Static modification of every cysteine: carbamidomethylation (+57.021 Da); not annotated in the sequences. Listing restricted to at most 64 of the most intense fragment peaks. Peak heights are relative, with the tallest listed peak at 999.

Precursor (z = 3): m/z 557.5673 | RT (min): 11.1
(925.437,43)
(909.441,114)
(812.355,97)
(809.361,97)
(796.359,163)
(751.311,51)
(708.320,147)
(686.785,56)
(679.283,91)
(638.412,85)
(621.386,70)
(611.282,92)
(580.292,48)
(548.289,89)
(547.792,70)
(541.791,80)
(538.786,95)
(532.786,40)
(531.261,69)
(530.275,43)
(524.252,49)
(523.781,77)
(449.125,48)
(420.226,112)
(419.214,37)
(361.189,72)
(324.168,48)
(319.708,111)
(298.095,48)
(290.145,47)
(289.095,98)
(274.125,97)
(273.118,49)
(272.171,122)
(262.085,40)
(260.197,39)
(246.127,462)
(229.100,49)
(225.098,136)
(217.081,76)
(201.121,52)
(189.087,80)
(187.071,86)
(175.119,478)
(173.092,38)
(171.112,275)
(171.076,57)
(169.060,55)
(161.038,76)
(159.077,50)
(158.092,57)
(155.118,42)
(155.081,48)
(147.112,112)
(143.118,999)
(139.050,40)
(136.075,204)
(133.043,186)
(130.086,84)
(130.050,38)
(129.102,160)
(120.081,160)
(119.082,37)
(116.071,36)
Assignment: CISEGEDATCQCLK - confident, 99%
Molecular formula: C64H107N19O27S3; Mass error: +3.3 ppm; Intensity explained: 25%; Bonds covered: 7 of 13; Order taken from the database: C1-I2, S3-A8
Identified fragments: 147.112 y1 | 260.197 y2 | 420.226 y3 | 548.289 y4 | 708.320 y5 | 809.361 y6 | 274.125 b2 | 129.102 y1-H2O | 130.086 y1-NH3 | 530.275 y4-H2O | 531.261 y4-NH3 | 133.043 a1 | 246.127 a2 | 449.125 internal-CQC

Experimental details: Sample: Homo sapiens. Protease for the digest: trypsin. Recorded with HCD fragmentation (instrument: Q Exactive).